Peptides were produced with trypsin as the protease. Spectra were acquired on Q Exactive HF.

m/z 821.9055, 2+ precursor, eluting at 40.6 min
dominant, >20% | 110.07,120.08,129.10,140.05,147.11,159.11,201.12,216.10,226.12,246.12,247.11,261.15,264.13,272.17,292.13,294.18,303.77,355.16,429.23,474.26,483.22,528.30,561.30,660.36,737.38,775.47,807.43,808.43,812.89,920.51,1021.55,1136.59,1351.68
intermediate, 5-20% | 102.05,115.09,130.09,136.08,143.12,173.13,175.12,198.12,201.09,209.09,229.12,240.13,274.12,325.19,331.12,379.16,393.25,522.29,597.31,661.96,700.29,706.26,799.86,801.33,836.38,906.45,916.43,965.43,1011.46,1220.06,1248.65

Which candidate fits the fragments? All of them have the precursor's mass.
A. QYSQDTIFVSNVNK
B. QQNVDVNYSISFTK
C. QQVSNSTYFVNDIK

A

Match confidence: near certain, 99%
Identified fragments: Imm-F (120.08); y1-H2O (129.10); y1-NH3 (130.09); Imm-Y (136.08); y1 (147.11); y2 (261.15); a2 (264.13); b2-H2O (274.12); b2 (292.13); int SQD (331.12); b3 (379.16); y4 (474.26); y5 (561.30); y6 (660.36); b6-NH3 (706.26); y7 (807.43); precursor-H2O^2 (812.89); b7 (836.38); y8 (920.51); b8-H2O (965.43); y9 (1021.55); y10 (1136.59); y12 (1351.68)